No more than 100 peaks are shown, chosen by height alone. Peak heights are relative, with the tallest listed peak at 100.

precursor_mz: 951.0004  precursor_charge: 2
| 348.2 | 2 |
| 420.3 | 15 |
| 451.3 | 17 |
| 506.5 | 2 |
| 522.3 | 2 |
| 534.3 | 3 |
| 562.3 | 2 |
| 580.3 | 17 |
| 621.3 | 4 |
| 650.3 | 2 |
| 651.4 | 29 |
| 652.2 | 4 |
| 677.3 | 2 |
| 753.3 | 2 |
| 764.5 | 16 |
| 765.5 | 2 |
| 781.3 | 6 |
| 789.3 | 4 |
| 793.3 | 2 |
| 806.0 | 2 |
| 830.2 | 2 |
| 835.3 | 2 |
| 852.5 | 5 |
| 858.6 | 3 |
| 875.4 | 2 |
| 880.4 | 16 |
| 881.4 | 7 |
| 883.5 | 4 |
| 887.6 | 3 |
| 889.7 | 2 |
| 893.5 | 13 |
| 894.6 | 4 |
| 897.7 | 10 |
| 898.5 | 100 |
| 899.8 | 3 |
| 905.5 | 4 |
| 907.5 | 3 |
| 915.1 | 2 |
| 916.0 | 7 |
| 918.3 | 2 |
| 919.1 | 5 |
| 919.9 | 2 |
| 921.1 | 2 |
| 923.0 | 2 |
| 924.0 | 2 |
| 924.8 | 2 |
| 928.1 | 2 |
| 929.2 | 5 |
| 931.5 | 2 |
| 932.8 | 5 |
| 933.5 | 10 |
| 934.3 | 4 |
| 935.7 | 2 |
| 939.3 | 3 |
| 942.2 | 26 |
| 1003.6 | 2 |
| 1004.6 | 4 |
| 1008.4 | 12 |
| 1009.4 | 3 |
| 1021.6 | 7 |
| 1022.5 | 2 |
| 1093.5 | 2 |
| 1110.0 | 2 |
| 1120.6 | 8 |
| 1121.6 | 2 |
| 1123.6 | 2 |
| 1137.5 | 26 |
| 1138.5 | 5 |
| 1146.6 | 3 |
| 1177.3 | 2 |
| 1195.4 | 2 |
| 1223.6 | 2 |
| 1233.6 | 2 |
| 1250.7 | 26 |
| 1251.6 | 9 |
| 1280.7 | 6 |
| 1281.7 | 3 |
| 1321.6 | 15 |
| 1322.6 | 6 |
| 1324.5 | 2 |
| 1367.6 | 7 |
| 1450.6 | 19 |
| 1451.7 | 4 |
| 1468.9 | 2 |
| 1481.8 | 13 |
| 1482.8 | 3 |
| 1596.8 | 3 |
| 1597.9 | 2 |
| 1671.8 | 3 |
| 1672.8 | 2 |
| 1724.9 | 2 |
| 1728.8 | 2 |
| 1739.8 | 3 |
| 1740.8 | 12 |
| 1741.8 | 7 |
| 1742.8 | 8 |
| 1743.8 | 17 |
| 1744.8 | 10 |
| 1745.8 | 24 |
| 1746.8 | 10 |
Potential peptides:
1. (tmtpro)-DNSC(cam)VQEIAEK(tmtpro) | 99%
Modified residues: a TMTpro tag on the N-terminus, carbamidomethylation on C4 and a TMTpro tag on K11
Theoretical neutral mass: 1899.9857 Da
Matched intensity: 52%
Backbone bonds with an ion: 10 of 10
From protein: Outer kinetochore KNL1 complex subunit KNL1 (KNL1, Q8NG31)
Location: 1230-1240
Residues whose order the peaks leave open: none
Fragment assignments: b1+ at 420.3 | y1+ at 451.3 | b2+ at 534.3 | y2-H2O+ at 562.3 | y2+ at 580.3 | b3+ at 621.3 | y3+ at 651.4 | y3+ 13C at 652.2 | y4+ at 764.5 | y4+ 13C at 765.5 | b4+ at 781.3 | b5+ at 880.4 | b5+ 13C at 881.4 | y5+ at 893.5 | y5+ 13C at 894.6 | p-H2O++ at 942.2 | y6-H2O+ at 1003.6 | y6-NH3+ at 1004.6 | b6+ at 1008.4 | b6+ 13C at 1009.4 | y6+ at 1021.6 | y6+ 13C at 1022.5 | y7+ at 1120.6 | y7+ 13C at 1121.6 | b7+ at 1137.5 | b7+ 13C at 1138.5 | b8-NH3+ at 1233.6 | b8+ at 1250.7 | b8+ 13C at 1251.6 | y8+ at 1280.7 | y8+ 13C at 1281.7 | b9+ at 1321.6 | b9+ 13C at 1322.6 | y9+ at 1367.6 | b10+ at 1450.6 | b10+ 13C at 1451.7 | y10+ at 1481.8 | y10+ 13C at 1482.8

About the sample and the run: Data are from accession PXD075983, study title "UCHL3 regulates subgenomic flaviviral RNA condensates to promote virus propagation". The analysed material came from Homo sapiens. Experimental condition: strain: HEK293; material: streptavidin pulldown of cell lysate; extract: biotinylated proteins (BASU proximity labelling, streptavidin enrichment); mixed conditions: ZIKV sfRNA-BoxB or control RNA motif, Zika virus or mock infection. Cleavage enzyme: trypsin. Mass spectrometer: Q Exactive HF. Fragmentation method: CID. Low-resolution MS/MS; allow 0.5 m/z on fragment masses.